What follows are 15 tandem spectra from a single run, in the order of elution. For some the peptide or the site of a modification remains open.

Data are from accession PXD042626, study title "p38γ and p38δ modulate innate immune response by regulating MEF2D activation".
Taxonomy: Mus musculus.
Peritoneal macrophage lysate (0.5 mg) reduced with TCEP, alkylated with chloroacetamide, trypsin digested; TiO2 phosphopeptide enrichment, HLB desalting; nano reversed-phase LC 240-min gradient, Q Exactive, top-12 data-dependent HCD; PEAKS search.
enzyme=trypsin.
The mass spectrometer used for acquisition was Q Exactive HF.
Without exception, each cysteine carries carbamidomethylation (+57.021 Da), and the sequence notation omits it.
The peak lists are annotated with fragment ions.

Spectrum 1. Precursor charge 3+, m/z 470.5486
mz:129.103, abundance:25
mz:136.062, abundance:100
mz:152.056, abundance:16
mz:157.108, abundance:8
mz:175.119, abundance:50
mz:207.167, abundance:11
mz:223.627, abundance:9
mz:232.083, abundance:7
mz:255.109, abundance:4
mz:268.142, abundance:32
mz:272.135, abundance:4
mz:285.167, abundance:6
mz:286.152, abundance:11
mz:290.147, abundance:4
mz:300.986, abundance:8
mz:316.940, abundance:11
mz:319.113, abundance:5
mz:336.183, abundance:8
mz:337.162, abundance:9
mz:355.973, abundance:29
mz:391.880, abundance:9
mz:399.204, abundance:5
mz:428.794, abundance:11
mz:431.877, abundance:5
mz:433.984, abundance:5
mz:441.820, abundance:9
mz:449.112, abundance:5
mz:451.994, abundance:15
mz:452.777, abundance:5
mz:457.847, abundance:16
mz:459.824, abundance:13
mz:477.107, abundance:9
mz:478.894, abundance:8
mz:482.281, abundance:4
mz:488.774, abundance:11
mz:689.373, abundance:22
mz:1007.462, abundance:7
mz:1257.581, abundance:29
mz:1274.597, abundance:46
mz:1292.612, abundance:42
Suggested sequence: unassigned
Precursor neutral mass: 1408.624 Da

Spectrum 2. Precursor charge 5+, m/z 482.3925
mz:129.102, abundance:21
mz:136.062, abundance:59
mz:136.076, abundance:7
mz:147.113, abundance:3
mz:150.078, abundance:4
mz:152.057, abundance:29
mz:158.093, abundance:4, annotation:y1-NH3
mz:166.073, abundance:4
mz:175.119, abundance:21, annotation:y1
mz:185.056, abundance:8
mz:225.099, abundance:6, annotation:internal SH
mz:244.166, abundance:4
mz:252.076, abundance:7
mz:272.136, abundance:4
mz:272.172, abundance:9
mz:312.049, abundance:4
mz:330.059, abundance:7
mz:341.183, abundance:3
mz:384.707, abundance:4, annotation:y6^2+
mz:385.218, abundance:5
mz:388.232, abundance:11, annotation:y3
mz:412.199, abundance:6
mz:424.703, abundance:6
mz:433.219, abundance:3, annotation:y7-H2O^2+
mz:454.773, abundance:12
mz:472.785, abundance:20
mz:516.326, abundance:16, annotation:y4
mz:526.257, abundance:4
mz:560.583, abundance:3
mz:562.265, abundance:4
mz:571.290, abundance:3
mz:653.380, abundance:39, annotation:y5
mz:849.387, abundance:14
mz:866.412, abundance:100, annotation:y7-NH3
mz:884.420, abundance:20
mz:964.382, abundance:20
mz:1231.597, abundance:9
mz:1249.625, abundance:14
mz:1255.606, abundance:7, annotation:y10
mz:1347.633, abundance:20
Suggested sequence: DDSHSAEDS[+79.9663]EDEKDDHKNVR
Match probability: 45%
Not ruled out: DDSHS[+79.9663]AEDSEDEKDDHKNVR (25%); DDS[+79.9663]HSAEDSEDEKDDHKNVR (20%)
The doubt is over which residue is modified.
Precursor neutral mass: 2406.926 Da

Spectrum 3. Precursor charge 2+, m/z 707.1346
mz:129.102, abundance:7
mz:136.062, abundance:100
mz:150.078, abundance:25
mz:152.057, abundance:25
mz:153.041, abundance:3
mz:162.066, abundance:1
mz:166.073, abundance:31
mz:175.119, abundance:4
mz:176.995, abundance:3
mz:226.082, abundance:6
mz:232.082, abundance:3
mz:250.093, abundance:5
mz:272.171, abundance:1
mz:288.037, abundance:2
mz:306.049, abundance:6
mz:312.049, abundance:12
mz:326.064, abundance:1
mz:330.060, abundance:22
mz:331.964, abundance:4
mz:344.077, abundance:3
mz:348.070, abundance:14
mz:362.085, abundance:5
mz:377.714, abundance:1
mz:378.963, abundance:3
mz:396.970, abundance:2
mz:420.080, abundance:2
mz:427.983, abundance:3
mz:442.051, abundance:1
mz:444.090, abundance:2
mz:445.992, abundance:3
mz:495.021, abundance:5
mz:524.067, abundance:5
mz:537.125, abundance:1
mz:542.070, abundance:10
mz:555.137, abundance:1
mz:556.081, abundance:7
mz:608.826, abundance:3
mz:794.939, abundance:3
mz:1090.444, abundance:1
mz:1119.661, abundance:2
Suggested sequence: unidentified
Precursor neutral mass: 1412.255 Da

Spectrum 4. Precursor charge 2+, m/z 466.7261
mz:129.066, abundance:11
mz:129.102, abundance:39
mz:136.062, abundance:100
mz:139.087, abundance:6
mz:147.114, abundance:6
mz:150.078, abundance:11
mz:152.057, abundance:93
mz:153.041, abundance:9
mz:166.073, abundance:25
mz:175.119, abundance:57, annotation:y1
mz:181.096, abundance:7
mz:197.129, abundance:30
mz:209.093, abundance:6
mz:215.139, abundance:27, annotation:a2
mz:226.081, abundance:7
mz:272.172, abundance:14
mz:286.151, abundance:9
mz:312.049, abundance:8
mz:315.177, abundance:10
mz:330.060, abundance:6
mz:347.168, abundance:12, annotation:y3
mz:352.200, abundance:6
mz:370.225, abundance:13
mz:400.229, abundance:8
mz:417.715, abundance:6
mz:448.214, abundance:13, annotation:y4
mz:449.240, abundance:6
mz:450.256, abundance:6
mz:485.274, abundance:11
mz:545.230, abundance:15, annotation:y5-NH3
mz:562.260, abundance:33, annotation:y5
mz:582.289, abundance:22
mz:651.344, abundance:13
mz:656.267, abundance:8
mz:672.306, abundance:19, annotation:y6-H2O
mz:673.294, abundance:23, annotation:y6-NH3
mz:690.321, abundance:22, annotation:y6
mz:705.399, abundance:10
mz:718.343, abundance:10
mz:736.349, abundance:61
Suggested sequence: EIQNTGDR
Match probability: 95%
Error: +1.8 ppm
Bond coverage: 5 of 7
Precursor neutral mass: 931.438 Da

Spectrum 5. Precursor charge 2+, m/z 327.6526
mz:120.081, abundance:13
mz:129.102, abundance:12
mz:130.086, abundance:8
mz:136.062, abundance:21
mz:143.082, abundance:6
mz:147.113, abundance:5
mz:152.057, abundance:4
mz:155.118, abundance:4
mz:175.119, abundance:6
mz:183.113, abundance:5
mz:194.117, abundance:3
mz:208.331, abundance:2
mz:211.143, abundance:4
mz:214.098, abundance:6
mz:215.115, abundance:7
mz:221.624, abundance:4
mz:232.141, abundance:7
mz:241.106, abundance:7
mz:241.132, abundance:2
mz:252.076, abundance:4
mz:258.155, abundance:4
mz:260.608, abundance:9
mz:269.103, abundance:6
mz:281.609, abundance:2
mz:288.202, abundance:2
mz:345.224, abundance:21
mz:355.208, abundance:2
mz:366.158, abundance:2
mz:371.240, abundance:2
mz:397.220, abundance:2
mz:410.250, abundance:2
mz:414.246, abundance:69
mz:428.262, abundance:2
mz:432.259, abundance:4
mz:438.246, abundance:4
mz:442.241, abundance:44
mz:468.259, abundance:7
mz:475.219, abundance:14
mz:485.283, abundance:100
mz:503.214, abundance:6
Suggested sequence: no confident match
Precursor neutral mass: 653.291 Da

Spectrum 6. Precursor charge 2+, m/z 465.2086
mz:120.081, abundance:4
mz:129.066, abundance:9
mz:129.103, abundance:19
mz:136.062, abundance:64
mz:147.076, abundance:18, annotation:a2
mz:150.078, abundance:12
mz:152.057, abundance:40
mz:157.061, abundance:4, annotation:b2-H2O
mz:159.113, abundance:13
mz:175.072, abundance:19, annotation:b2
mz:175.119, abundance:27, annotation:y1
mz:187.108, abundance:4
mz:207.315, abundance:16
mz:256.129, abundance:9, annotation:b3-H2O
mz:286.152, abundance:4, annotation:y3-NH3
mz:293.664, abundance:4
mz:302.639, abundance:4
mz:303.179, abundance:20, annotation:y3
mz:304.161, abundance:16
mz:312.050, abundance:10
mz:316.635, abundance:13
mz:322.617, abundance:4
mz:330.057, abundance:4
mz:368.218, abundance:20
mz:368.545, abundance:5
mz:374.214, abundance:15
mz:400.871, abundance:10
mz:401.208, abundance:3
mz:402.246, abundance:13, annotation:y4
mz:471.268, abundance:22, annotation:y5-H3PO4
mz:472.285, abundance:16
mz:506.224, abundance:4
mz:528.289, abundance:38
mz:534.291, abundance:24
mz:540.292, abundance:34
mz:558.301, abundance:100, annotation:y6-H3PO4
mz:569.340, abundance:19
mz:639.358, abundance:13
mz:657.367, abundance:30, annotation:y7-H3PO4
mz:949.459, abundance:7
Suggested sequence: SSVSS[+79.9663]VGAR
Match probability: 90%
Not ruled out: SSVS[+79.9663]SVGAR (5%)
The doubt is over which residue is modified.
Error: +1.2 ppm
Bond coverage: 4 of 8
Precursor neutral mass: 928.403 Da

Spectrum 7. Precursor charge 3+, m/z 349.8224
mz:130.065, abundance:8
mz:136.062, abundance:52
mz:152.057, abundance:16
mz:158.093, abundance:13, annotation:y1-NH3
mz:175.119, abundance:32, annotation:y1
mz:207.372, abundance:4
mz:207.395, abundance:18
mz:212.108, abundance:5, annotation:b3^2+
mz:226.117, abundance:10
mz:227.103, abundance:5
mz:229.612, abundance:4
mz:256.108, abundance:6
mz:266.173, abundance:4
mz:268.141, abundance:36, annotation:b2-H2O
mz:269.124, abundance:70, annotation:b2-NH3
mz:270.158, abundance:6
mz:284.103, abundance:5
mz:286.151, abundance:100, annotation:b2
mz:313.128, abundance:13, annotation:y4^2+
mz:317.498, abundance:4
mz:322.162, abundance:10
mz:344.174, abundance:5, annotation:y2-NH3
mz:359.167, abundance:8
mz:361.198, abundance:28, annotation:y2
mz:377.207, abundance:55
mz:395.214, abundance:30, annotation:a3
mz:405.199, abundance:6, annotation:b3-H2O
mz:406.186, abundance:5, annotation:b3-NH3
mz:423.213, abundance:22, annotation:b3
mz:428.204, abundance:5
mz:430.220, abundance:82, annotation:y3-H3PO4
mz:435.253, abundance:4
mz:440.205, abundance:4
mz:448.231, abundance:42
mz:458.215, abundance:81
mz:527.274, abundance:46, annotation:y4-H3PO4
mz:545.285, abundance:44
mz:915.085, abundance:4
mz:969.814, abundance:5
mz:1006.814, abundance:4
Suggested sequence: ERHPS[+79.9663]WR
Match probability: 90%
Error: +0.6 ppm
Bond coverage: 4 of 6
Precursor neutral mass: 1046.445 Da

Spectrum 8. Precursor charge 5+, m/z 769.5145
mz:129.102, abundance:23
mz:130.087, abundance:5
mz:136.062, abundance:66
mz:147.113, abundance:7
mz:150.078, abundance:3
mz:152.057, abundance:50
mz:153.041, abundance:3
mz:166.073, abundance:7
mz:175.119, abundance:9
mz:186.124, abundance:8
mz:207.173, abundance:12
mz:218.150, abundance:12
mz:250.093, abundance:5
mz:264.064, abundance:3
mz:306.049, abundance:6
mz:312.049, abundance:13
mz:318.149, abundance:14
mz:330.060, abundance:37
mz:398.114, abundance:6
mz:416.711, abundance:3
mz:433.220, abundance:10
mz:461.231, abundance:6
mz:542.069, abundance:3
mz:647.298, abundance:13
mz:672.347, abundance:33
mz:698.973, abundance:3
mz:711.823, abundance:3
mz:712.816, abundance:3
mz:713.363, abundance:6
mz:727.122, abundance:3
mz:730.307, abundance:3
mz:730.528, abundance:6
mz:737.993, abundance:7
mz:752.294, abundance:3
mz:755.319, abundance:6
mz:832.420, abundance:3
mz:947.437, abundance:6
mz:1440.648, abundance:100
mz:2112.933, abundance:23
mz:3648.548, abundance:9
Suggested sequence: no reliable match
Precursor neutral mass: 3842.536 Da

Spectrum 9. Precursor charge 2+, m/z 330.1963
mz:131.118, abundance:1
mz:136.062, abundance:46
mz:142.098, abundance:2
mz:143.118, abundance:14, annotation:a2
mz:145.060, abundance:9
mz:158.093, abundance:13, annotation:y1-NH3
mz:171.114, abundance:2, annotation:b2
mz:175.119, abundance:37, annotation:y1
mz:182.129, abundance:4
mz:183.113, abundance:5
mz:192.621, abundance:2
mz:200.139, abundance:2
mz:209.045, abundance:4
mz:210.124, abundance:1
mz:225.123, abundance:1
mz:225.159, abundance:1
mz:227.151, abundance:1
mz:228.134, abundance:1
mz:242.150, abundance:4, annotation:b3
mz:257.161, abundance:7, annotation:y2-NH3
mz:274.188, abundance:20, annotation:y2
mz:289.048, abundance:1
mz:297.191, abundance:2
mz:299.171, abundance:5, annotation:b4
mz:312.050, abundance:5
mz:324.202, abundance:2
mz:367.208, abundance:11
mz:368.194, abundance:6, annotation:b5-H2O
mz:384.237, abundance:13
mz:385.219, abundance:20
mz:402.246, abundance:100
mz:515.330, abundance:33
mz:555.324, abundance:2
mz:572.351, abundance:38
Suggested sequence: GLAGSVR
Match probability: 60%
Precursor neutral mass: 658.378 Da

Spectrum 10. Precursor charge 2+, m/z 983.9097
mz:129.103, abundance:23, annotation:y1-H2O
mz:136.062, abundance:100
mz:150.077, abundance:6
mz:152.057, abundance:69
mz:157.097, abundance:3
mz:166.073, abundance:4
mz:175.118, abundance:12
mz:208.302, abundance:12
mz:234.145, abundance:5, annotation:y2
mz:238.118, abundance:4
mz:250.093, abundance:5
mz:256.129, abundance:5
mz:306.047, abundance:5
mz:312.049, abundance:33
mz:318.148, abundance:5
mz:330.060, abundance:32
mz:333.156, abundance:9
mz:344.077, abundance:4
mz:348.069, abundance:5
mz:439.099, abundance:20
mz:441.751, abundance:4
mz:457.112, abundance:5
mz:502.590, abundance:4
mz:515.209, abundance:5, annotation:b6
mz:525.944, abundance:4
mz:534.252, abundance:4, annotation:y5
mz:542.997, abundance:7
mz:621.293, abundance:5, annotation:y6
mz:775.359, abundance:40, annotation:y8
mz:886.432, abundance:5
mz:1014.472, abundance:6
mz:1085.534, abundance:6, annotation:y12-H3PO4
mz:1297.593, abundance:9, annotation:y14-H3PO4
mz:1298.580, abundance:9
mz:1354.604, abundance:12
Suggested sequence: SGDPSAGPDAGLS[+79.9663]PGSQGDSK
Match probability: 90%
Error: +4.8 ppm
Bond coverage: 5 of 20
Precursor neutral mass: 1965.805 Da

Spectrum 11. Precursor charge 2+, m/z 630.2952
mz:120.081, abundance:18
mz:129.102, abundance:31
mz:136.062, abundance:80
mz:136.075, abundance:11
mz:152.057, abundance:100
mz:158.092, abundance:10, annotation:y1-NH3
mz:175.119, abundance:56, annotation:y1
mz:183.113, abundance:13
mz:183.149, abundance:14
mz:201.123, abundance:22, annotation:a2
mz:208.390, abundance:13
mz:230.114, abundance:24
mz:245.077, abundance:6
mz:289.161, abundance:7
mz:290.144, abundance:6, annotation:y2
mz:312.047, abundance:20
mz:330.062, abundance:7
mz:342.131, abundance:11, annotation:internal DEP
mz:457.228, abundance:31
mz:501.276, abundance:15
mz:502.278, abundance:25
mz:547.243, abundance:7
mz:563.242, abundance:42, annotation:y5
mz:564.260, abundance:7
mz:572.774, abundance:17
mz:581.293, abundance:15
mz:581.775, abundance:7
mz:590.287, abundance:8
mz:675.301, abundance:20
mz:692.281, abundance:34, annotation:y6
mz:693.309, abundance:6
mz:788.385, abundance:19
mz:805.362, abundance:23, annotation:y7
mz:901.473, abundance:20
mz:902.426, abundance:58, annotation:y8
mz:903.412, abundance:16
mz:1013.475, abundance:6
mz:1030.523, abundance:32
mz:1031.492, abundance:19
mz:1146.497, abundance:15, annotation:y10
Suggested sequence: IDEPLEGSEDR
Match probability: 95%
Error: +6.4 ppm
Bond coverage: 7 of 10
Precursor neutral mass: 1258.576 Da

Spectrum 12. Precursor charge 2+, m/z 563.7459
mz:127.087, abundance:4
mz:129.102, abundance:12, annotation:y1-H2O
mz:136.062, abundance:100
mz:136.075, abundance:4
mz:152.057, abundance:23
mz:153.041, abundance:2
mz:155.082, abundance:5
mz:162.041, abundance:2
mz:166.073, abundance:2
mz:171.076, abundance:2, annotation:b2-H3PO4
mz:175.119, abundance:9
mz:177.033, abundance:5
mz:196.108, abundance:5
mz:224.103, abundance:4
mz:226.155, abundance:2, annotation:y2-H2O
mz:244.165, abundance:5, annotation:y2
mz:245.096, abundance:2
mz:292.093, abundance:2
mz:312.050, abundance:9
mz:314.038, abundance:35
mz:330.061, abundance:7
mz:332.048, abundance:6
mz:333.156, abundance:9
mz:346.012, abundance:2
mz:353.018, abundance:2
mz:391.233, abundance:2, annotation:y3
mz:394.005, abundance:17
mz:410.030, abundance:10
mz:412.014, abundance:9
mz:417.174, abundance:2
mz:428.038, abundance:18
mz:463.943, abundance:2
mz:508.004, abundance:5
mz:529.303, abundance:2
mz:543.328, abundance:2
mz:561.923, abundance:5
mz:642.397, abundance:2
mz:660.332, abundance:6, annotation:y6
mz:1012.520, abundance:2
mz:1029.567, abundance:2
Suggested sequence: TS[+79.9663]PTPGDFPK
Match probability: 65%
Not ruled out: TSPT[+79.9663]PGDFPK (10%); T[+79.9663]SPTPGDFPK (10%)
The doubt is over which residue is modified.
Precursor neutral mass: 1125.477 Da

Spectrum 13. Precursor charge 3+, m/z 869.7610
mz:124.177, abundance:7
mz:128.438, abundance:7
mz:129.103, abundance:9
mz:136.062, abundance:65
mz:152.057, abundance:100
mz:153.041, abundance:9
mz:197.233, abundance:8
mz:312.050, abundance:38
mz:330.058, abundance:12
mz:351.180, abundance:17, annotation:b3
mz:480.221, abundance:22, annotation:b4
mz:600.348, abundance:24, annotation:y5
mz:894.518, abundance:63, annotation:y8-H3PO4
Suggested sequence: VNHEPEPASGASPGATIPKS[+79.9663]PSQLR
Match probability: 60%
Precursor neutral mass: 2606.261 Da

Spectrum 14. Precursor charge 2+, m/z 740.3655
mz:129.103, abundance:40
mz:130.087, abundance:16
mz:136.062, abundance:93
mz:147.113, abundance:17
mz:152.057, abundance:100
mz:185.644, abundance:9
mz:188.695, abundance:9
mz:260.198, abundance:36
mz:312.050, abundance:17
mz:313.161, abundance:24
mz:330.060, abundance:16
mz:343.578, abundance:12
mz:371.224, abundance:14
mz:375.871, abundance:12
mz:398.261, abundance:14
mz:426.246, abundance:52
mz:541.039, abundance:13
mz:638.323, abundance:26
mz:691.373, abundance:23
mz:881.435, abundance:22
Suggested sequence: no reliable match
Precursor neutral mass: 1478.716 Da

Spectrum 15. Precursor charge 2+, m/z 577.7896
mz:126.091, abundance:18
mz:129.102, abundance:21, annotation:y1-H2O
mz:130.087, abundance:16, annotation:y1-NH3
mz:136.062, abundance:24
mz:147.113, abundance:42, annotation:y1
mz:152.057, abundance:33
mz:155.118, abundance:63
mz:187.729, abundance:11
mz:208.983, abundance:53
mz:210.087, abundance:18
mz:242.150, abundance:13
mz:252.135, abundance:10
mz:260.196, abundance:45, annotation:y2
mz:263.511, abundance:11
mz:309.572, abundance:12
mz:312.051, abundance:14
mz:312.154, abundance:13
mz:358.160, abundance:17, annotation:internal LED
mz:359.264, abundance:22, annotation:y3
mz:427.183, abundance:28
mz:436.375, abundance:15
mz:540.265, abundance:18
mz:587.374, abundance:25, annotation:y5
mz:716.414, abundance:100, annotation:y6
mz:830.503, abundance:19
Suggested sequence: AS[+79.9663]SLEDLVLK
Match probability: 65%
Not ruled out: ASS[+79.9663]LEDLVLK (25%)
The doubt is over which residue is modified.
Precursor neutral mass: 1153.565 Da